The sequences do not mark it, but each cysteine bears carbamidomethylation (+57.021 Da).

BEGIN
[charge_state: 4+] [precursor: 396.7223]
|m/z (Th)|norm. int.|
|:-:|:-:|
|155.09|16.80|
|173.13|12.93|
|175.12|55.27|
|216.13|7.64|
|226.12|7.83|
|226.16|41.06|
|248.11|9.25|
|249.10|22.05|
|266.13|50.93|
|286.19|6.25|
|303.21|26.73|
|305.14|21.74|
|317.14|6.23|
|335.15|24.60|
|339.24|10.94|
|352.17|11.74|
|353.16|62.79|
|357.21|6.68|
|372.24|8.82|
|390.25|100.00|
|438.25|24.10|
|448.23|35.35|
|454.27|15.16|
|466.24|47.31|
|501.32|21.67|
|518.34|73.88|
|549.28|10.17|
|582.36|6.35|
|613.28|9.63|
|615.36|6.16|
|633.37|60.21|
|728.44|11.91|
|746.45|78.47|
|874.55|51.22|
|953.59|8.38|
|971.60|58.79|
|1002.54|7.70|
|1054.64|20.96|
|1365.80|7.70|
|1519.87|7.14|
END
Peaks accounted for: y1 at 175.12, y2 at 303.21, y3 at 390.25, y4 at 518.34, y5 at 633.37, y6 at 746.45, y7 at 874.55, y8 at 971.60, b2 at 266.13, b3 at 353.16, b4 at 466.24, b5 at 613.28, y2-NH3 at 286.19, y3-H2O at 372.24, y4-NH3 at 501.32, y5-H2O at 615.36, y6-H2O at 728.44, y8-H2O at 953.59, y9-CH4SO at 1054.64, b2-H2O at 248.11, b2-NH3 at 249.10, b3-H2O at 335.15, b4-H2O at 448.23, b5-CH4SO at 549.28, b9-CH4SO at 1002.54, a4 at 438.25, int(KS) at 216.13, int(PK) at 226.16, int(PKL) at 339.24, int(KLD) at 357.21, int(PKLD) at 454.27, int(PKLDK) at 582.36
Putative IDs:
* HQSLM(+15.99)PKLDKSKR (near certain, 99%)
Modifications: oxidation on M5
Chemical formula: C67H118N22O20S
Precursor error: -0.8 ppm
Explained intensity: 91%
Backbone bonds with an ion: 11 of 12
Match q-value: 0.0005
From protein: Synaptonemal complex protein 4 (syp-4, Q9N5K3)
Location: 228-240
Neutral mass: 1582.860 Da
Termini: one end was not made by the enzyme

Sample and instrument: Sample: Caenorhabditis elegans. Conditions of this sample: strain: syp-4::ha(ie29); gfp::cosa-1(meIs8); genotype: HA-tagged SYP-4, GFP-tagged COSA-1; material: meiotic nuclei from germline; time: young adult (48 hours after L1); medium: peptone-enriched nematode growth medium with E. coli OP50; treatment: bait: anti-HA antibody (SYP-4::HA); extract: anti-HA immunoprecipitation, in-gel digestion. The proteins were cleaved with chymotrypsin.